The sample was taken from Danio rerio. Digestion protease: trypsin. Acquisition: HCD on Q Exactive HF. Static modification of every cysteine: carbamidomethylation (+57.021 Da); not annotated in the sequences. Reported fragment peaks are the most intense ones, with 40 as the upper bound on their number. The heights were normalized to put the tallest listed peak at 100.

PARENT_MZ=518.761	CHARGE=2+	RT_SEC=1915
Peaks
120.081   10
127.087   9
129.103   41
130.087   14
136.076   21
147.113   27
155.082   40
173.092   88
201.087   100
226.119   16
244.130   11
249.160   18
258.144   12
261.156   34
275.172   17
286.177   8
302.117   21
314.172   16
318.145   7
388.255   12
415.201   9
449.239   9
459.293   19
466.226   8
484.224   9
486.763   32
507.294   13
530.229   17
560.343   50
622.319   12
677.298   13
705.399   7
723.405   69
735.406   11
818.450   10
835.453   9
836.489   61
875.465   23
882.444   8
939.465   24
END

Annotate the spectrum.
129.103  y1-H2O
155.082  b2
261.156  y2
486.763  precursor-CH4SO(2+)
147.113  y1
939.465  y8
875.465  y8-CH4SO
302.117  b3
530.229  b5
130.087  y1-NH3
507.294  y4
677.298  b6
622.319  y5
244.130  y2-NH3
735.406  y6
120.081  immonium F
127.087  a2
415.201  b4
882.444  y7

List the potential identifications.
PGM[Oxidation]LDFVNK
Certainty: 0.99

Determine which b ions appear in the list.
b2, b3, b4, b5 and b6.

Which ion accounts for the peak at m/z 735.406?
The identity of the m/z 735.406 peak is y6: the last 6 residues (LDFVNK), charge 1+.